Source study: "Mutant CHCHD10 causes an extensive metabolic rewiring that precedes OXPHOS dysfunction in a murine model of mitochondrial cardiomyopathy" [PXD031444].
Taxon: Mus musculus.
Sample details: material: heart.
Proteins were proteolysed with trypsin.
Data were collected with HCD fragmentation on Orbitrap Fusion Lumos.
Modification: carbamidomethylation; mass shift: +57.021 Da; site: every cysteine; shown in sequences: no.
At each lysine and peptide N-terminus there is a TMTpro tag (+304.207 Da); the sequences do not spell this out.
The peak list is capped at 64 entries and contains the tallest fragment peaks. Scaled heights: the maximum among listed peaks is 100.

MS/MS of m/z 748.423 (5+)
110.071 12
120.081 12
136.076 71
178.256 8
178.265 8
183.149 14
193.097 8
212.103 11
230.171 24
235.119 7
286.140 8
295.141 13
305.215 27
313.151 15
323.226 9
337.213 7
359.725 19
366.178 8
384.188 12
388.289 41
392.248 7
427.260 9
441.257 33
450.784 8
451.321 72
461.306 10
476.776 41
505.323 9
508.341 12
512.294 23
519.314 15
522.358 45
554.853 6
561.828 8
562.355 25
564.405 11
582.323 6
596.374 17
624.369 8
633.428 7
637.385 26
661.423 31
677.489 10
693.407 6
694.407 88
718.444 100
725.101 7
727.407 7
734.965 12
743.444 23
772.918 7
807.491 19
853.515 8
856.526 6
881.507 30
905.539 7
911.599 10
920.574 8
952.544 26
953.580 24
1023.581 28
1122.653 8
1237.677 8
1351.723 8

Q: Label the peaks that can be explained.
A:
| m/z | ion |
|---|---|
| 120.081 | Imm-F |
| 136.076 | Imm-Y |
| 212.103 | internal-NP |
| 286.140 | internal-AVD |
| 295.141 | internal-PNT-18 |
| 305.215 | cleaved tag |
| 313.151 | internal-PNT |
| 384.188 | internal-PNTA |
| 392.248 | b1 |
| 451.321 | y1 |
| 522.358 | y2 |
| 561.828 | y8^2 |
| 562.355 | b3 |
| 596.374 | internal-YK |
| 633.428 | a4 |
| 637.385 | y3 |
| 661.423 | b4 |
| 694.407 | y4 |
| 718.444 | b5 |
| 743.444 | internal-FYK |
| 807.491 | y5 |
| 853.515 | a6 |
| 856.526 | internal-IFYK |
| 881.507 | b6 |
| 920.574 | y6 |
| 952.544 | b7 |
| 953.580 | internal-PIFYK |
| 1023.581 | b8 |
| 1122.653 | b9 |
| 1237.677 | b10 |
| 1351.723 | b11 |

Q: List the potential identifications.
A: SLGVGYAAVDNPIFYKPNTAMLLGDAK, 0.99

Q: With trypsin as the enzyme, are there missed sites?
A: None were missed.

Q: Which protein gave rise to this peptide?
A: NAD(P) transhydrogenase, mitochondrial (Nnt, Q61941), residues 1044 to 1070.

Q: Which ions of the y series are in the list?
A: y1, y2, y3, y4, y5, y6 and y8.

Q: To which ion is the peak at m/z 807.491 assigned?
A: The ion y5 accounts for m/z 807.491: the last 5 residues (LGDAK), charge 1+.